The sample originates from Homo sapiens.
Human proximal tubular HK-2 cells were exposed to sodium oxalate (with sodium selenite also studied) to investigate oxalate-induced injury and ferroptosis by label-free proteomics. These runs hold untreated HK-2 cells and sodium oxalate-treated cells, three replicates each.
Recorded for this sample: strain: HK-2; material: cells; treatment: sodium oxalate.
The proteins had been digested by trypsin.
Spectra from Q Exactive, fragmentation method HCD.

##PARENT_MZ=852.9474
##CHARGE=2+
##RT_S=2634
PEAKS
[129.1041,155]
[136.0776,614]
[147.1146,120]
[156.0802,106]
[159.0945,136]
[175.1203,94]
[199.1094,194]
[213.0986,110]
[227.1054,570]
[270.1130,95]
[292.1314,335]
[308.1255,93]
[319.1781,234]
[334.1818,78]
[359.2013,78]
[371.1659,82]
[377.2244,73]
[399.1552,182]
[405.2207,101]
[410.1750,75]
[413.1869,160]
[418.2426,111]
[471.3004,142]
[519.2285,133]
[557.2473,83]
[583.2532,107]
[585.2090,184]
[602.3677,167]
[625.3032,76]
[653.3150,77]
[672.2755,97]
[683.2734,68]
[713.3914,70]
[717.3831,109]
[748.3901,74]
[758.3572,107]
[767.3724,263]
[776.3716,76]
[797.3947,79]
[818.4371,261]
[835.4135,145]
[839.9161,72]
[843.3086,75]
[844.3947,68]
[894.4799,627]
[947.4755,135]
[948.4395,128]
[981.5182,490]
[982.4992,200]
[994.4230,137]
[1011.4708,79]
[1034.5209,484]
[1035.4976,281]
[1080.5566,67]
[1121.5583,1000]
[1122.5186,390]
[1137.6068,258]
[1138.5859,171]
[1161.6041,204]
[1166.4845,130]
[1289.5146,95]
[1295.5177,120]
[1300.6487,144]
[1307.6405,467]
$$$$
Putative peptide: AGYLYGVSPPDNPQVK (99%)
Mods: none
Chemical formula: C78H117N19O24
Error: +16.6 ppm
Intensity explained: 27%
Bond coverage: 8 of 15
Protein match: Pre-mRNA-processing-splicing factor 8 (PRPF8, Q6P2Q9)
Protein's organism: Homo sapiens
Specificity: one end was not made by the enzyme
Annotated peaks: y1 (147.1146); y4 (471.3004); y8 (894.4799); y9 (981.5182); y10 (1080.5566); y11 (1137.6068); y12 (1300.6487); b3 (292.1314); b4 (405.2207); b6 (625.3032); y1-H2O (129.1041); a4 (377.2244); int. GYL (334.1818); immonium Y (136.0776)